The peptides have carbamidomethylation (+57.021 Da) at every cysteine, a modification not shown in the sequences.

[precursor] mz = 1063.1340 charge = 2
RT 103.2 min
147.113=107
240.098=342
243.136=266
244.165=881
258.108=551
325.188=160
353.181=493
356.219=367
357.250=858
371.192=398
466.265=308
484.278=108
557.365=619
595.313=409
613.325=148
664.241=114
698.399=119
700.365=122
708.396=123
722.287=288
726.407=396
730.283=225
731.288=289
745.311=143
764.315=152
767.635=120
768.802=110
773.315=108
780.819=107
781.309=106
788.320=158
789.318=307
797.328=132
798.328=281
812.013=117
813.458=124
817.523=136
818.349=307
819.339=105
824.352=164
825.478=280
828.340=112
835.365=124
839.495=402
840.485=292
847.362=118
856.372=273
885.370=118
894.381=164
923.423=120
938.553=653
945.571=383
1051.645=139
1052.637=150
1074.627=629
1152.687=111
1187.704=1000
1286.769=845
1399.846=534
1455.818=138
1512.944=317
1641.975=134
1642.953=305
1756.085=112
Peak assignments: y1 +K = 147.113 | y2 +P = 244.165 | y3 +L = 357.250 | y5 +SI = 557.365 | y7 +FL = 817.523 | y8 +Q = 945.571 | y9 +E = 1074.627 | y10 +L = 1187.704 | y11 +V = 1286.769 | y12 +L = 1399.846 | y13 +L = 1512.944 | y14 +E = 1641.975 | b2 +EQ = 258.108 | b3 +I = 371.192 | b4 +L = 484.278 | b5 +E = 613.325 | b6 +L = 726.407 | b7 +L = 839.495 | b8 +V = 938.553 | b9 +L = 1051.645 | b12 +EQF = 1455.818 | b2-18 = 240.098 | b3-18 = 353.181 | b4-18 = 466.265 | b5-18 = 595.313 | b6-18 = 708.396 | int(LE) = 243.136 | int(ILE) = 356.219
Putative IDs:
#1 EQILELLVLEQFLSILPK - 99%
Mods: none
Elemental formula: C101H169N21O28
Calculated monoisotopic mass: 2124.2446 Da
Precursor error: +4.2 ppm
Protein match: Zinc finger protein with KRAB and SCAN domains 1 (ZKSCAN1, P17029)
Species: Homo sapiens
Measured neutral mass: 2124.253 Da
Residues whose order the peaks leave open: E1-Q2, S14-I15

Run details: Source organism: Homo sapiens. Sample details: strain: U2OS; treatment: hydroxyurea; time: 24 h; extract: His10-SUMO-2 conjugate purification (denaturing). Protease: trypsin. Fragmentation | HCD.